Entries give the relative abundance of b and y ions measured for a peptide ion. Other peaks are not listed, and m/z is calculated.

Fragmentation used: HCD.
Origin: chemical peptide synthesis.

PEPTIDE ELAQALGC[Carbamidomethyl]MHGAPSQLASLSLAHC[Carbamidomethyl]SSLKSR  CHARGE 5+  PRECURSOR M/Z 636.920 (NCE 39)
175.119;479 "y1"
243.134;793 "b2"
262.151;281 "y2"
314.171;176 "b3"
339.201;60 "y6^2"
390.246;197 "y3"
415.884;59 "y11^3"
442.230;101 "b4"
487.745;965 "y8^2"
503.330;55 "y4"
513.267;163 "b5"
523.264;509 "y9^2"
556.255;99 "b10^2"
579.806;254 "y10^2"
590.362;168 "y5"
620.284;90 "b12^2"
623.322;745 "y11^2"
677.394;581 "y6"
679.864;271 "y12^2"
712.326;34 "b14^2"
723.380;579 "y13^2"
736.383;39 "y21^3"
758.899;456 "y14^2"
815.441;107 "y15^2"
837.425;999 "y7"
971.512;42 "y18^2"
974.484;710 "y8"
1045.521;532 "y9"
1111.502;83 "b10"
1158.605;150 "y10"
1239.561;76 "b12"
1245.637;169 "y11"
1445.753;63 "y13"

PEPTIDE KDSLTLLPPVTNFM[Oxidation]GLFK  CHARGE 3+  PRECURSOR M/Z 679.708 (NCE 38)
147.113;375 "y1"
244.129;157 "b2"
294.181;515 "y2"
464.287;226 "y4"
545.293;206 "b5"
585.305;177 "y10^2"
611.322;120 "y5"
633.831;415 "y11^2"
640.366;323 "b12^2"
658.377;712 "b6"
758.391;109 "y6"
771.461;999 "b7"
872.433;128 "y7"
973.481;363 "y8"
1072.550;127 "y9"
1169.602;164 "y10"
1266.655;88 "y11"

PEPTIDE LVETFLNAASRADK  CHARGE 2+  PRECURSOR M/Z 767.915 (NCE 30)
147.113;187 "y1"
213.160;776 "b2"
262.140;115 "y2"
333.177;59 "y3"
342.202;268 "b3"
443.250;229 "b4"
489.278;66 "y4"
546.793;90 "y10^2"
576.310;217 "y5"
590.318;153 "b5"
597.317;302 "y11^2"
647.347;335 "y6"
661.839;756 "y12^2"
694.862;36 "b13^2"
703.403;61 "b6"
711.373;230 "y13^2"
718.384;365 "y7"
832.427;999 "y8"
888.483;40 "b8"
945.511;775 "y9"
1092.580;471 "y10"
1193.627;411 "y11"
1202.653;45 "b11"
1273.690;27 "b12"
1322.670;495 "y12"
1388.717;97 "b13"
1421.738;26 "y13"

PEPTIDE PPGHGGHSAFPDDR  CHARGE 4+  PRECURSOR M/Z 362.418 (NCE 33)
175.119;438 "y1"
195.113;3 "b2"
214.103;74 "b7^3"
243.114;62 "b8^3"
251.616;282 "y4^2"
266.793;11 "b9^3"
290.146;999 "y2"
320.651;559 "b7^2"
325.151;15 "y5^2"
364.167;486 "b8^2"
389.193;21 "b4"
399.686;117 "b9^2"
405.173;386 "y3"
446.215;16 "b5"
502.226;672 "y4"
503.236;225 "b6"
640.295;63 "b7"
649.294;70 "y5"
720.331;18 "y6"
727.327;11 "b8"
798.364;16 "b9"
807.363;14 "y7"
1058.465;4 "y10"